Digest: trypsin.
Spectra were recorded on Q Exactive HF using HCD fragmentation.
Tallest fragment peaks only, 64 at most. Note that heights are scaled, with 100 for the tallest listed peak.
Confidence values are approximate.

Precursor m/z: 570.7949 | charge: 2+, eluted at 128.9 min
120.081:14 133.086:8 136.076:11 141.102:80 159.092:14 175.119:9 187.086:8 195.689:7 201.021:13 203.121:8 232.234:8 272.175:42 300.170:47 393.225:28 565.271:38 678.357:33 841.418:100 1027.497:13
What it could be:
1. IWYLGDAFR - 99%
Error: -1.0 ppm | Intensity explained: 72% | Bond coverage: 6 of 8 | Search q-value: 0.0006
Peak annotations: 841.418 y7; 300.170 b2; 272.175 a2; 565.271 y5; 678.357 y6; 393.225 y3; 120.081 F immonium; 159.092 W immonium; 1027.497 y8; 136.076 Y immonium; 175.119 y1